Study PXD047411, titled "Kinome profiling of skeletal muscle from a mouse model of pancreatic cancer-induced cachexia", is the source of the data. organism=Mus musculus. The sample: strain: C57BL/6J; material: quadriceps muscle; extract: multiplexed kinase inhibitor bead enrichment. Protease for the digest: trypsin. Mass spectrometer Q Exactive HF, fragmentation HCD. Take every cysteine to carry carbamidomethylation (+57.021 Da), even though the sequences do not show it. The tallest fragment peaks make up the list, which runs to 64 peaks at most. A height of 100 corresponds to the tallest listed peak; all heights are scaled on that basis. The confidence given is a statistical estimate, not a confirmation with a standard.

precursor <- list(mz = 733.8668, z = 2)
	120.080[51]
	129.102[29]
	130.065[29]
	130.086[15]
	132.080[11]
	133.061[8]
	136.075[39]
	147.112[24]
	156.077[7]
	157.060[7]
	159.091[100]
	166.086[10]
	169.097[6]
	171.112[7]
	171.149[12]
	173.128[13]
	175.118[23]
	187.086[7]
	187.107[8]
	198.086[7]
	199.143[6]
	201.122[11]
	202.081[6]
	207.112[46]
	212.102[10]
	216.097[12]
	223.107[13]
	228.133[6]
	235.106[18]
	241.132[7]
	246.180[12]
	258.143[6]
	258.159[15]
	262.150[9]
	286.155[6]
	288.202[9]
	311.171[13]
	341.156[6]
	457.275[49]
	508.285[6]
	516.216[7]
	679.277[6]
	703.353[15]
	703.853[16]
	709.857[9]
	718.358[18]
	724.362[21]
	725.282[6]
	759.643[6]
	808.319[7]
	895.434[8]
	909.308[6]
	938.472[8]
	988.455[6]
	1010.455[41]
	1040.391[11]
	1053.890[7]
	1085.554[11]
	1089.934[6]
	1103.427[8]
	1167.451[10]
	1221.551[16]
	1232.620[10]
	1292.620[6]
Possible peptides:
1. SFFDELRDPNVK (99%)
Mods: none | Calculated monoisotopic mass: 1465.7201 Da | Precursor error: -0.7 ppm | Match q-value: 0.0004 | Protein match: Glycogen synthase kinase-3 beta (Gsk3b, Q9WV60) | Protein positions: 338-349 | Species: Mus musculus | Observed mass: 1465.719 Da | Residues whose order the peaks leave open: S1-F2, D4-R7, P9-N10
Matched peaks:
imm F: 120.080
y_4: 457.275
a_2: 207.112
b_8: 1010.455
y_1-H2O: 129.102
y_1: 147.112
b_2: 235.106
b_10: 1221.551
y_1-NH3: 130.086
int PNV: 311.171
y_2: 246.180
y_9: 1085.554
y_10: 1232.620
b_7: 895.434